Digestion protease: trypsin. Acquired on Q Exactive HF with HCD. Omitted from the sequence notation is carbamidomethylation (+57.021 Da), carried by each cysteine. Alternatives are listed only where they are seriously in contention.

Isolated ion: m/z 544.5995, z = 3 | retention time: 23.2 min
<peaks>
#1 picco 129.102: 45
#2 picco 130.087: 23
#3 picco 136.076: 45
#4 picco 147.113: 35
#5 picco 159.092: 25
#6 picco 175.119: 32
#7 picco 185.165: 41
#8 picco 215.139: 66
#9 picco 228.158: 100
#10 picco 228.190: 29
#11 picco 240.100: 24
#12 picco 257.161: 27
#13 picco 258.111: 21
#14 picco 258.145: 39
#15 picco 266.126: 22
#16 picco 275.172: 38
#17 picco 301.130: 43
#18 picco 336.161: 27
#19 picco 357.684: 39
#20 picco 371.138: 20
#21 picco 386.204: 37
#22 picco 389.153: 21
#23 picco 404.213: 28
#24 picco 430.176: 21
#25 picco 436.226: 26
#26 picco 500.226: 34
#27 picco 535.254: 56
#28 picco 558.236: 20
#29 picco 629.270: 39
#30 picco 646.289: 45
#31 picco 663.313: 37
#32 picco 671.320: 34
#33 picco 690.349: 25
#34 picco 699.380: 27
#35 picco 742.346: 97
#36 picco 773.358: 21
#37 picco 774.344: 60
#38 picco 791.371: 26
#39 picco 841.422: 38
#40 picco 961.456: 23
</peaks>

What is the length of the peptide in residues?
The peptide has 13 residues.

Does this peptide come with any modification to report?
Negative.

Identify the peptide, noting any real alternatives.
{"LEYHQAVQQMEQK": 0.99}

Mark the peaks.
147.113 (y1), 275.172 (y2), 404.213 (y3), 535.254 (y4), 663.313 (y5), 791.371 (y6), 671.320 (b5), 336.161 (b5²⁺), 742.346 (b6), 841.422 (b7), 129.102 (y1-H2O), 130.087 (y1-NH3), 257.161 (y2-H2O), 258.145 (y2-NH3), 386.204 (y3-H2O), 646.289 (y5-NH3), 773.358 (y6-H2O), 774.344 (y6-NH3), 215.139 (a2), 266.126 (HQ internal), 301.130 (YH internal), 500.226 (YHQA internal), 136.076 (immonium Y)

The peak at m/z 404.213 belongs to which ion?
The identity of the m/z 404.213 peak is y3: the last 3 residues (EQK), charge 1+.